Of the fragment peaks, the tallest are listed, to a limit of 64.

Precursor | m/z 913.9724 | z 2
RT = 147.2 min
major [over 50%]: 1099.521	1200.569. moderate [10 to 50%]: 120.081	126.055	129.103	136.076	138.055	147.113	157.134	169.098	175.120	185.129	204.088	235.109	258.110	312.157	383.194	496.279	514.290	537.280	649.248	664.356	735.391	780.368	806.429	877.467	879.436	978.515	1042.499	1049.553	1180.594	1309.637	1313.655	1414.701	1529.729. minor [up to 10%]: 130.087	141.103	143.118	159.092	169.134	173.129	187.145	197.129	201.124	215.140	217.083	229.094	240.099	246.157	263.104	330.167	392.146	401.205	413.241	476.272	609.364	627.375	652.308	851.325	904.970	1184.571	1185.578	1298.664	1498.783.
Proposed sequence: IAIDTITGYVQDYQAR (0.99)
Modifications: none | Elemental formula: C81H127N21O27 | Calculated monoisotopic mass: 1825.9210 Da | Explained intensity: 56% | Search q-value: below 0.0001 | Organism: Bombyx mori | Measured neutral mass: 1825.930 Da | Residues whose order the peaks leave open: I1-A2, Y13-Q14
Assigned peaks: imm(Y) at 136.076, a2 at 157.134, y1 at 175.120, b2 at 185.129, int TI-CO at 187.145, int TI-H2O at 197.129, int TI at 215.140, int DT at 217.083, y2 at 246.157, int IDT-H2O at 312.157, int IDT at 330.167, int AIDT at 401.205, b4 at 413.241, b5-H2O at 496.279, b5 at 514.290, y4 at 537.280, b6-H2O at 609.364, b6 at 627.375, y5 at 652.308, y6 at 780.368, y7 at 879.436, parent-H2O++ at 904.970, y8 at 1042.499, y9 at 1099.521, y10 at 1200.569, y11 at 1313.655, y12 at 1414.701, y13 at 1529.729

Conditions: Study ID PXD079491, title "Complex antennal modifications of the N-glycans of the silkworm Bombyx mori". Taxon: Bombyx mori. Sample details: extract: HILIC glycopeptide enrichment, trypsin in-solution digest. enzyme=trypsin. How were the spectra acquired? On Q Exactive HF, using HCD.